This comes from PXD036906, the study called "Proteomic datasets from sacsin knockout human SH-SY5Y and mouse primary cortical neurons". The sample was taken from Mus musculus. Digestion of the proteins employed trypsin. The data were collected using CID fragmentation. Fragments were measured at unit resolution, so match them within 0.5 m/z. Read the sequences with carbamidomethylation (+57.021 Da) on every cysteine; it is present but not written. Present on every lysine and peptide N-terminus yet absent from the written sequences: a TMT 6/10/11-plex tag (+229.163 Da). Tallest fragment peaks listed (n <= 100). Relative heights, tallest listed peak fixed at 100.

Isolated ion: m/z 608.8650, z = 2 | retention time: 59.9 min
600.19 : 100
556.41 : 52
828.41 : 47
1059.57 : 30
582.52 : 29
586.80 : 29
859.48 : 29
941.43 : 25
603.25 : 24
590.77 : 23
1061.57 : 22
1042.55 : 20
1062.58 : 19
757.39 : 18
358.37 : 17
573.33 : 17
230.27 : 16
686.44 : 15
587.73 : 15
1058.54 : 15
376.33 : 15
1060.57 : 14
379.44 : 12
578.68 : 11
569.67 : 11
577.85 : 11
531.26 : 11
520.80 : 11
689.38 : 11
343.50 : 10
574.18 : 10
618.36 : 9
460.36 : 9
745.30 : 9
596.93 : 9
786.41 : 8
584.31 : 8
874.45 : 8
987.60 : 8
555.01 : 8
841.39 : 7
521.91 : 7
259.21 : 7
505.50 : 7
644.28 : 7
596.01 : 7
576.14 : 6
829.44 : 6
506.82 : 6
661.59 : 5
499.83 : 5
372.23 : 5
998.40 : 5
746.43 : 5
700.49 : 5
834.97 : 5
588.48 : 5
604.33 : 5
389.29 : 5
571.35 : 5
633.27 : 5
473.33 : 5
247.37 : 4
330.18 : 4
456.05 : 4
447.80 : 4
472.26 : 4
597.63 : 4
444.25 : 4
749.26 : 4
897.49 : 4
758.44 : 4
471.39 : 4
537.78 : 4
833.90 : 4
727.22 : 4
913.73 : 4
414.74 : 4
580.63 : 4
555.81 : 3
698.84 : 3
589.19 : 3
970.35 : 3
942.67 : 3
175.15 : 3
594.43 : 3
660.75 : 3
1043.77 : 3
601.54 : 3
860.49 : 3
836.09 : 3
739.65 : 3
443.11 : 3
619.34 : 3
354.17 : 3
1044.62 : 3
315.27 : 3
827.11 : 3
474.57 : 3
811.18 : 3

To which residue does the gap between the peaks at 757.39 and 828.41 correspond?
Between the peaks lies a gap of 71.02, matching alanine (A), for which the residue mass is 71.04.

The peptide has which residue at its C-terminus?
Arginine [R].

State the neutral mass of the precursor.
The calculation (m/z − 1.00728) × 2 returns 1215.715 Da.

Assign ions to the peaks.
175.15 = y_1+ +R, 389.29 = y_3+ +LT, 460.36 = y_4+ +A, 531.26 = y_5+ +A, 644.28 = y_6+ +L, 745.30 = y_7+ +T, 859.48 = y_8+ +N, 472.26 = b_2+ +QN, 573.33 = b_3+ +T, 686.44 = b_4+ +L, 757.39 = b_5+ +A, 828.41 = b_6+ +A, 941.43 = b_7+ +L, 1042.55 = b_8+ +T, 372.23 = y_3-NH3+, 330.18 = a_1+, 444.25 = a_2+, 600.19 = prec-H2O++, 746.43 = y_7+ iso1, 758.44 = b_5+ iso1, 829.44 = b_6+ iso1, 860.49 = y_8+ iso1

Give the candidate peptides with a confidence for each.
QNTLAALTR [99%]